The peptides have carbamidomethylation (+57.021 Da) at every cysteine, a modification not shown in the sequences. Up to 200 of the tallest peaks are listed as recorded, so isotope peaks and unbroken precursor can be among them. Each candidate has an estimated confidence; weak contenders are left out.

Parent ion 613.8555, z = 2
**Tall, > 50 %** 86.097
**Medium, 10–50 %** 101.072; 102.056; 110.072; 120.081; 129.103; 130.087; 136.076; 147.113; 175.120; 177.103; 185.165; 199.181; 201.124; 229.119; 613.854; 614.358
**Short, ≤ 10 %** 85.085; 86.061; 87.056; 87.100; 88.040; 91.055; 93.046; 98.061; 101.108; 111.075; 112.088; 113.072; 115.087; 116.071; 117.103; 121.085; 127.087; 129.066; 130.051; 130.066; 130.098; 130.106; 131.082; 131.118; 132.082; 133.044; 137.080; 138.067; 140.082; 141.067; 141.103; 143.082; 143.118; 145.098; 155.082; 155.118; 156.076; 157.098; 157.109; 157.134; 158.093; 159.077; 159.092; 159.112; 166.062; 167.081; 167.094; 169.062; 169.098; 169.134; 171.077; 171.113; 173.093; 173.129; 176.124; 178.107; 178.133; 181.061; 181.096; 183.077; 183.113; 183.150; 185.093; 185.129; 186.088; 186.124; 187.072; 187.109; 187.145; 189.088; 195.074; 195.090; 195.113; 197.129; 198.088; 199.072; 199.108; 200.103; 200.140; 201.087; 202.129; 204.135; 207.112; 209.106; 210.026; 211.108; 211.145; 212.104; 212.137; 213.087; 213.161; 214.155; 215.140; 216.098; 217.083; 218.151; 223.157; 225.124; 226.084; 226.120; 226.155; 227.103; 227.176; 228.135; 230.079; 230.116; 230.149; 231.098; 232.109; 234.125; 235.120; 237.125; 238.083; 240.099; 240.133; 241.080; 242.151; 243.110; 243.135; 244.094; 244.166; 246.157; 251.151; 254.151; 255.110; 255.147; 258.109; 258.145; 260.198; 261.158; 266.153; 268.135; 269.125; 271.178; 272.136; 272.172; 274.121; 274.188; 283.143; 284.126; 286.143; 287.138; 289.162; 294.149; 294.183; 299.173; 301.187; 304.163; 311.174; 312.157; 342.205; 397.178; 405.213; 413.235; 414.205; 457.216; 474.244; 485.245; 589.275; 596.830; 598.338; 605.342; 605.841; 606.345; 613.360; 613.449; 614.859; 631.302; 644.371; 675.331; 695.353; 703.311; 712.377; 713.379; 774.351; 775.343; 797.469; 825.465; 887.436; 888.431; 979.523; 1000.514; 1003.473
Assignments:
- 175.120: y1
- 289.162: y2
- 414.205: b3
- 485.245: b4
- 598.338: b5
- 712.377: b6
- 825.465: b7
- 413.235: b7(2+)
- 157.109: y1-H2O
- 158.093: y1-NH3
- 272.136: y2-NH3
- 397.178: b3-NH3
- 695.353: b6-NH3
- 605.342: prec-NH3(2+)
- 613.854: prec(2+)
- 299.173: internal ALN
- 86.097: Imm-L/I
- 87.056: Imm-N
- 101.072: Imm-Q
- 102.056: Imm-E
- 112.088: Imm-R-NH3
- 87.100: Imm-L/I 13C
- 176.124: y1 13C
- 605.841: prec-NH3(2+) 13C
- 606.345: prec-NH3(2+) 13C2
- 614.358: prec(2+) 13C
- 614.859: prec(2+) 13C2
- 713.379: b6 13C
Ranking:
- RQEALNLINR, highly likely, 90%
Theoretical neutral mass: 1225.6891 Da
Precursor error: +6.0 ppm
Explained intensity: 26%
Bond coverage: 7 of 9
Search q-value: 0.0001
Taxon: Cavia porcellus
Measured neutral mass: 1225.696 Da
Residues whose order the peaks leave open: R1-E3

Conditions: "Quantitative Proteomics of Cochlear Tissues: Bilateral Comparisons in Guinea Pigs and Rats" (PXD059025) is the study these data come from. The study covers Rattus norvegicus and Cavia porcellus. Conditions of this sample: run type: fraction series; material: cochlea (whole tissue); health: healthy; extract: SDS-PAGE in-gel trypsin digest; fraction: gel slice 4. The peptides result from digestion with trypsin. Spectra were recorded on Q Exactive using HCD fragmentation.